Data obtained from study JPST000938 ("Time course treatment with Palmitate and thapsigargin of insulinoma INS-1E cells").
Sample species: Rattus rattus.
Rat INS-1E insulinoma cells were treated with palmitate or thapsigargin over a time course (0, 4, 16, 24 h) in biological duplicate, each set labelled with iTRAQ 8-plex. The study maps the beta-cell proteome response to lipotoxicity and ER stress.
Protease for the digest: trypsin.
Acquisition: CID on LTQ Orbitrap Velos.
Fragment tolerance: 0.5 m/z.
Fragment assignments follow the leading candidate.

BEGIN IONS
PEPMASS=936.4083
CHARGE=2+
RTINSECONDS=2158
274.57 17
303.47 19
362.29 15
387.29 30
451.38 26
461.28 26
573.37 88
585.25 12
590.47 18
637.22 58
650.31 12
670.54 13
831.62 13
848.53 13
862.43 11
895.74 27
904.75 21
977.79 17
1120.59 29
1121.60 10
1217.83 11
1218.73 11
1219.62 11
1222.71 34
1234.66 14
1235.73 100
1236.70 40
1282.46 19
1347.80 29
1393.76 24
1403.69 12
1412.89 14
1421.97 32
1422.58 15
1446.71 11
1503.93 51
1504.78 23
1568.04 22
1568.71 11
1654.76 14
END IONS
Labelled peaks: 451.38 is y3+, 637.22 is y5+, 362.29 is b1+, 862.43 is b5+, 1120.59 is b7+, 1235.73 is b8+, 1421.97 is b10+, 1568.71 is b11+, 1217.83 is b8-H2O+, 1403.69 is b10-H2O+, 1393.76 is a10+, 1121.60 is b7+ M+1, 1236.70 is b8+ M+1
Potential peptides: {"(+304.21)-GIEEEEEDGEM(+15.99)RE": "98%"}
Theoretical neutral mass: 1870.8045 Da
Precursor mass error: -1.3 ppm
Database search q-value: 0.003
Observed mass: 1870.802 Da